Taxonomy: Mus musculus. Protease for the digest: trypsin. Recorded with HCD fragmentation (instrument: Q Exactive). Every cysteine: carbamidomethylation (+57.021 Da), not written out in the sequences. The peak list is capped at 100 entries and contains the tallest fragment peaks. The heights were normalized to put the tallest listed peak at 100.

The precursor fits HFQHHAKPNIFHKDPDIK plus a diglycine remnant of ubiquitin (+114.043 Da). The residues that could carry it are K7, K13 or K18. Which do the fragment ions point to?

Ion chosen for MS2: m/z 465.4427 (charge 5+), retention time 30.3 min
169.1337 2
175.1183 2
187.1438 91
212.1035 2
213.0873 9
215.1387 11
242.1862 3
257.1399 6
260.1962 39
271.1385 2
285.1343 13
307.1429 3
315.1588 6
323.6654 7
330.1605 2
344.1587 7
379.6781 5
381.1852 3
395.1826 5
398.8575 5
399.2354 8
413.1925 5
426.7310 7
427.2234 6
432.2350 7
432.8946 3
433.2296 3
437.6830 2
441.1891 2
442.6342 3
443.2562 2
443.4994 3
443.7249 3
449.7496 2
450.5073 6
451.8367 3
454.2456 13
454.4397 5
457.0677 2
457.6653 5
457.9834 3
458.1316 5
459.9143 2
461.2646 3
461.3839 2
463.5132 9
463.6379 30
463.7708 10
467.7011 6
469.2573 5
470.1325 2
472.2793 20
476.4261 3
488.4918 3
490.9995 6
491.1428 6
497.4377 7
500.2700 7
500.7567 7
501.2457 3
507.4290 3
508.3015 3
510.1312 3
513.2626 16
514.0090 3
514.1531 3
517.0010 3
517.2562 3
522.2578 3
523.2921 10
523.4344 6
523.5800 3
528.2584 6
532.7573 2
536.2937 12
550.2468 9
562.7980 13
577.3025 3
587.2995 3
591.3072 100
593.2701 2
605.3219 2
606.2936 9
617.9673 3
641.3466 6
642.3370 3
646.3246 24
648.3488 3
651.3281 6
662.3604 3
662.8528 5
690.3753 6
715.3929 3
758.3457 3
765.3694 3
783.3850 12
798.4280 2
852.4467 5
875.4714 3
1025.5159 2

ion(s): y7^2 at 426.7310, y8^2 at 500.2700 and b9^2 at 606.2936 | fits: K7 | does not fit: K13. The site that agrees with y2 at 260.1962, y4 at 472.2793 and b9^2 at 606.2936 is K7 and not K18. Localized to K7: HFQHHAK[GG]PNIFHKDPDIK.

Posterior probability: 99%
Ions assigned: 260.1962 = y2 | 472.2793 = y4 | 587.2995 = y5 | 715.3929 = y6 | 852.4467 = y7 | 426.7310 = y7^2 | 500.2700 = y8^2 | 662.3604 = y11^2 | 285.1343 = b2 | 413.1925 = b3 | 550.2468 = b4 | 344.1587 = b5^2 | 758.3457 = b6 | 379.6781 = b6^2 | 606.2936 = b9^2 | 617.9673 = b14^3 | 242.1862 = y2-H2O | 605.3219 = y10-NH3^2 | 395.1826 = b3-H2O | 257.1399 = a2 | 522.2578 = a4 | 381.1852 = internal-HKD | 528.2584 = internal-FHKD